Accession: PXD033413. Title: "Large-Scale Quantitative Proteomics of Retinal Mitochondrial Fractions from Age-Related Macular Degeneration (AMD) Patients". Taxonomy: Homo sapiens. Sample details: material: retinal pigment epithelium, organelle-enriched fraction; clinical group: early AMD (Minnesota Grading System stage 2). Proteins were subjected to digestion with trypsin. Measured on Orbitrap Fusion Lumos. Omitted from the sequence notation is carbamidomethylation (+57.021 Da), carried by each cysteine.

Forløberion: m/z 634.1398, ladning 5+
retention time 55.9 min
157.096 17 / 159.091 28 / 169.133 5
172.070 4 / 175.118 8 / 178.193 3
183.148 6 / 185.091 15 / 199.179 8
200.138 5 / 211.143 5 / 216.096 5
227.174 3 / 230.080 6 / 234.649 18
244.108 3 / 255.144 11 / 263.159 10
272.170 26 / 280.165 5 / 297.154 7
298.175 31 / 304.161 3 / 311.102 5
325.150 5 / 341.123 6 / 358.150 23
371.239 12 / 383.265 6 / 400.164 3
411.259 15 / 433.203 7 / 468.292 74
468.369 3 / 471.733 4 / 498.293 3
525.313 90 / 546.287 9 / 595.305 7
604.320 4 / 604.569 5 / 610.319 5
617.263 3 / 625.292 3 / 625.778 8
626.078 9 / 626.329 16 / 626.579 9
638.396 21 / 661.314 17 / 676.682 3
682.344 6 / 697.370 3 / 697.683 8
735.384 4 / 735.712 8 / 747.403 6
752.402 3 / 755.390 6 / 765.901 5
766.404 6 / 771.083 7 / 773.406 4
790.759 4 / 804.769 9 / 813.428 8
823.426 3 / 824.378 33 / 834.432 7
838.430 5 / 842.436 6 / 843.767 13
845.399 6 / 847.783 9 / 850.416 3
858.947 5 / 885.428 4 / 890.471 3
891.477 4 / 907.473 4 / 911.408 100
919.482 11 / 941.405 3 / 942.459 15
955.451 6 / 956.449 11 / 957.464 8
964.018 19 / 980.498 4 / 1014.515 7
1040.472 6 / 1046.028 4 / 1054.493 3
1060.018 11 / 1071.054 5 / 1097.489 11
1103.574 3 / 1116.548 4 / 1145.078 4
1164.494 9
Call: SPLLSQETAGQKPLSVHRPPTSGCLGPVPR
Certainty: 99%
Other candidates: none close
PTMs: only the fixed ones
Monoisotopic mass: 3165.6717 Da
Explained intensity: 48%
Cleavages seen: 18 of 29
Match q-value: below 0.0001
Protein's organism: Homo sapiens
Neutral mass: 3165.663 Da
Stretches of unproven order: S1-P2, G10-K12, P13-L14, S15-V16, R18-C24
Peaks accounted for:
  157.096 a2
  175.118 y1
  183.148 int(PL-CO)
  185.091 b2
  199.179 int(LL-CO)
  211.143 int(PL)
  216.096 int(SQ)
  227.174 int(LL)
  234.649 y4 2+
  255.144 y2-NH3
  263.159 y5 2+
  272.170 y2
  280.165 b3-H2O
  298.175 b3
  371.239 y3
  383.265 a4
  411.259 b4
  468.292 y4
  498.293 b5
  525.313 y5
  610.319 y12-H2O 2+
  638.396 y6
  697.370 y13 2+
  747.403 y21 3+
  755.390 b7
  765.901 y14 2+
  766.404 y14 2+ 13C
  771.083 y22 3+
  804.769 y23 3+
  838.430 b8-H2O
  843.767 b24 3+
  847.783 y24 3+
  858.947 y16 2+
  890.471 y25 3+
  919.482 y26 3+
  964.018 y18 2+
Probably mixed in: NGWSYDIEER/2 at m/z 634.78, with b2 172.070, y2 304.161, b3 358.150, y3 433.203, y4 546.287, y5 661.314, y6 824.378, y7 911.408, y8 1097.489